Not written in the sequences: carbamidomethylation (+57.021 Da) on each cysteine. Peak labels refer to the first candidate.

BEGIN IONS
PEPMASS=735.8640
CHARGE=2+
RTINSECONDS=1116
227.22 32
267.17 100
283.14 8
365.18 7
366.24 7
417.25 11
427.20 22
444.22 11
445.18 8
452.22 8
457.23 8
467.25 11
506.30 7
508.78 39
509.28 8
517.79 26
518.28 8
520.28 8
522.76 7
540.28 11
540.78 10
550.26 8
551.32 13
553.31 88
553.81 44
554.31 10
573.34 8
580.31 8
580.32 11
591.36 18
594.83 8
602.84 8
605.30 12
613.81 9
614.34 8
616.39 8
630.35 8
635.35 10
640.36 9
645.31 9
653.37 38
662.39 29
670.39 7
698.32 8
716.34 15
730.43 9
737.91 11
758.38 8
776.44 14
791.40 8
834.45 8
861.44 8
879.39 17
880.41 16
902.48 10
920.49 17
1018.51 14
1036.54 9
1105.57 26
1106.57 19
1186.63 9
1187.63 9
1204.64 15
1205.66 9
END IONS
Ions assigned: [(267.17, "y2 +TF"), (366.24, "y3 +V"), (551.32, "y5 +NA"), (880.41, "y9"), (227.22, "b2 +IL"), (591.36, "b6"), (662.39, "b7 +A"), (776.44, "b8 +N"), (920.49, "b10 +GS"), (1105.57, "b12 +NA"), (1204.64, "b13 +V"), (791.40, "y8-H2O"), (573.34, "b6-H2O"), (758.38, "b8-H2O"), (902.48, "b10-H2O"), (1186.63, "b13-H2O"), (1106.57, "b12 isotope"), (1205.66, "b13 isotope")]
Best hit: ILYGGSANGSNAVTF
Confidence: secure
Molecular formula: C65H99N17O22 | Monoisotopic mass: 1469.7151 Da | Mass error: -1.1 ppm | Share of listed intensity explained: 36% | Bonds covered: 7 of 14 | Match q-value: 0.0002 | From protein: Triosephosphate isomerase (TPI1, P00942) | Location: 206-220 | Protein's organism: Saccharomyces cerevisiae | Neutral mass: 1469.713 Da | Peptide ends: one end was not made by the enzyme

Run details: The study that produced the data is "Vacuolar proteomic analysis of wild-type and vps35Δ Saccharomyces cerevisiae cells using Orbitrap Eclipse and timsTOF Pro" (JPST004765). Species: Saccharomyces cerevisiae. Recorded for this sample: strain: BY4741; material: isolated vacuoles; genotype: wild type; time: stationary phase. The digesting enzyme was trypsin. Expect fragment mass errors of up to 0.5 m/z.